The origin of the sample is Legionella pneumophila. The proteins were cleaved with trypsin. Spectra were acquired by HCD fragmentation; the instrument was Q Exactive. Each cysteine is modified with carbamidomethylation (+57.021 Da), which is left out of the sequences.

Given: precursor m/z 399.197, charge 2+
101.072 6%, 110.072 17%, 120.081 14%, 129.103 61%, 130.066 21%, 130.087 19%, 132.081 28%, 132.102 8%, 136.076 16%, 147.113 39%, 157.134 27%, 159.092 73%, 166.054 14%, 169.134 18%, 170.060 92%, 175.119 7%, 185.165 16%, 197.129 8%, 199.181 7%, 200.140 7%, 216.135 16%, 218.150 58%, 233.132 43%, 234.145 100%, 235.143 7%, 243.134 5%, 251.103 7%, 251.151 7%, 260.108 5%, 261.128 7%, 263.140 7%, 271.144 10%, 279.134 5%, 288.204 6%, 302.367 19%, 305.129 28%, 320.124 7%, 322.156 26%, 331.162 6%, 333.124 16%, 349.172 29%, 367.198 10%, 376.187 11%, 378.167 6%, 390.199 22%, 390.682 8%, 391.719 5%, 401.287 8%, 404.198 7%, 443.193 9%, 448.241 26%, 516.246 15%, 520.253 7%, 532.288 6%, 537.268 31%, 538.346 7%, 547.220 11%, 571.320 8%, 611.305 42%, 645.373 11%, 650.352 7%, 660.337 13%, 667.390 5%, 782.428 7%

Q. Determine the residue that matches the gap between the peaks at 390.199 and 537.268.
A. The separation is 147.069, consistent with phenylalanine (F) at residue mass 147.068.

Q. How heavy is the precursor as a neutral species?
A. 796.379 Da; that is (m/z − 1.00728) times 2.

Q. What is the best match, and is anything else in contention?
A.
1) M(ox)LFGDAK: 0.99

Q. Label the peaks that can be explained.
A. 147.113 (y1), 218.150 (y2), 390.199 (y4), 537.268 (y5), 650.352 (y6), 261.128 (b2), 129.103 (y1-H2O), 130.087 (y1-NH3), 200.140 (y2-H2O), 197.129 (b2-CH4SO), 516.246 (b5-CH4SO), 233.132 (a2), 367.198 (precursor-CH4SO++), 390.682 (precursor-NH3++), 320.124 (int(FGD)), 120.081 (Imm-F)